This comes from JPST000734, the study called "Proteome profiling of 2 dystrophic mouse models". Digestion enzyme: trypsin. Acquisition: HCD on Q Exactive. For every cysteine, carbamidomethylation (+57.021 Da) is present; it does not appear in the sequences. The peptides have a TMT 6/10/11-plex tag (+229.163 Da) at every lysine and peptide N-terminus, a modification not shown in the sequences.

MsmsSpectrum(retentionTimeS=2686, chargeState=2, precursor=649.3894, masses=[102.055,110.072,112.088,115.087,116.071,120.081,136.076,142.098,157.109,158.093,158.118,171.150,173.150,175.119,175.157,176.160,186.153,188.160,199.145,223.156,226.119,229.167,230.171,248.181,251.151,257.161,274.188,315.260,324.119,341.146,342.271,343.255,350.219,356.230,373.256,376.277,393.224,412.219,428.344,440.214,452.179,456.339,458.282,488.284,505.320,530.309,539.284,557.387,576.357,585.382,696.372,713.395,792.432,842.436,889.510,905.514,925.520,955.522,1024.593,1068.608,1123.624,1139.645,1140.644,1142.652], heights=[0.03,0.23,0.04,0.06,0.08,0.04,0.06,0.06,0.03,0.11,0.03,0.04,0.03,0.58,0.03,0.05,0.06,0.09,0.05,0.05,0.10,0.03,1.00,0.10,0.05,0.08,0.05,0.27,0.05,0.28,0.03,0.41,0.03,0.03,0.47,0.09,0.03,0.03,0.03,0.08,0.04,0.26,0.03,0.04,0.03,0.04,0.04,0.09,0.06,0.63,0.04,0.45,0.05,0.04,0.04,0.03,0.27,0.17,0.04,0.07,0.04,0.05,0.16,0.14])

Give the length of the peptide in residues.
9 amino acid residues.

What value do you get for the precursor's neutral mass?
In daltons, 1296.764, from (m/z − 1.00728) × 2.

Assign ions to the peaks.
{"175.119": "y1 +R", "274.188": "y2 +V", "373.256": "y3 +V", "488.284": "y4 +D", "713.395": "y6 +PQ", "842.436": "y7 +E", "955.522": "y8 +L", "343.255": "b1 +I", "456.339": "b2 +L", "585.382": "b3 +E", "925.520": "b6 +PQD", "1024.593": "b7 +V", "157.109": "y1-18", "158.093": "y1-17", "257.161": "y2-17", "356.230": "y3-17", "696.372": "y6-17", "315.260": "a1", "428.344": "a2", "557.387": "a3", "171.150": "int(VV-28)", "199.145": "int(VV)", "226.119": "int(PQ)", "341.146": "int(PQD)", "440.214": "int(PQDV)", "539.284": "int(PQDVV)", "102.055": "immonium E", "112.088": "immonium R-17", "230.171": "cleaved tag"}

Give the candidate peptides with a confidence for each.
ILEPQDVVR
Confidence: 99%